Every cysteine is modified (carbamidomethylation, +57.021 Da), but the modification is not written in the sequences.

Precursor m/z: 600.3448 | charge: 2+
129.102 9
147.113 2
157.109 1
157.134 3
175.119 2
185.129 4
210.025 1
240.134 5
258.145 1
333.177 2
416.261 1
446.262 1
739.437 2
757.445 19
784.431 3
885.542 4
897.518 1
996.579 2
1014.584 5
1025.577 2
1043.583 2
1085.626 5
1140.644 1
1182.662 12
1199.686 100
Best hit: RQAVLSELQR
Confidence in the match: high
Other possibilities: nothing close
Chemical formula: C50H90N18O16; Calculated mass: 1198.6782 Da; Error: -2.6 ppm; Backbone bonds with an ion: 4 of 9; From protein: WH2 motif domain containing protein (ACA1_127630, L8GE17); Measured neutral mass: 1198.675 Da
Peaks accounted for: 1199.686 (p) | 784.431 (b7) | 175.119 (y1) | 1043.583 (y9) | 1025.577 (b9) | 897.518 (b8) | 157.109 (y1-H2O) | 416.261 (y3)
Likely co-fragmented peptide: LAEKPTLLGEK, 2+, precursor 599.86. Ions: 147.113 (y1) | 185.129 (b2) | 333.177 (y3) | 446.262 (y4) | 757.445 (y7) | 885.542 (y8) | 1014.584 (y9) | 1085.626 (y10)

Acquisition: Material from Acanthamoeba castellanii str. Neff was analysed. Recorded for this sample: strain: Neff; material: purified mature cyst walls. The proteins were cleaved with trypsin.